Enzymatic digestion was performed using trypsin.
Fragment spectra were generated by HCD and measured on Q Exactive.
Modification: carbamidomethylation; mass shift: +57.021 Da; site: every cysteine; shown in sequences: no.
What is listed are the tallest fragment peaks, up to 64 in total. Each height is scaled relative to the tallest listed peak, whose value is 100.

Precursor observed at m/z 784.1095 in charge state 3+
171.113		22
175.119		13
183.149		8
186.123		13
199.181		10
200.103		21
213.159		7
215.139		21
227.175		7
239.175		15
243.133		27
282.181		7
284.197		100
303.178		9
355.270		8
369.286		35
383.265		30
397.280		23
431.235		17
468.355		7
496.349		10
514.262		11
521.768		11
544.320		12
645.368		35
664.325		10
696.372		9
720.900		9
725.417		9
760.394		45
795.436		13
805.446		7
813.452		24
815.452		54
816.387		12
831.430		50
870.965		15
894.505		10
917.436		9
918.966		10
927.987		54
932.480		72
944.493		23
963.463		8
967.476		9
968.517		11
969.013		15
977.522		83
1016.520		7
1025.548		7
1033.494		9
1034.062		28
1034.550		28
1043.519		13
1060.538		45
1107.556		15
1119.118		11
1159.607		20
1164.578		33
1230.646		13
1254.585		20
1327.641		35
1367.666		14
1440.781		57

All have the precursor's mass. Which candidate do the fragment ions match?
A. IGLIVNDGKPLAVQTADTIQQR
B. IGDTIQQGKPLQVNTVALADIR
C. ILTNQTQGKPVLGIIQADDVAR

Option A: IGLIVNDGKPLAVQTADTIQQR. How many b and y ions match? 24 for A, 3 for B and 3 for C.

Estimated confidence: 99%
Peak assignments: 171.113 [b2], 175.119 [y1], 186.123 [int GK], 199.181 [int LI-CO], 213.159 [int IV], 215.139 [int TI], 227.175 [int LI], 282.181 [int PLA], 284.197 [b3], 303.178 [y2], 369.286 [a4], 383.265 [int GLIV], 397.280 [b4], 431.235 [y3], 468.355 [a5], 496.349 [b5], 521.768 [y9-H2O^2+], 544.320 [y4], 645.368 [y5], 720.900 [y13^2+], 725.417 [b7], 760.394 [y6], 813.452 [y15^2+], 831.430 [y7], 870.965 [y16^2+], 927.987 [y17^2+], 932.480 [y8], 968.517 [y18-H2O^2+], 969.013 [y18-NH3^2+], 977.522 [y18^2+], 1025.548 [y19-NH3^2+], 1034.062 [y19^2+], 1043.519 [y9-NH3], 1060.538 [y9], 1119.118 [y21^2+], 1159.607 [y10], 1230.646 [y11], 1440.781 [y13]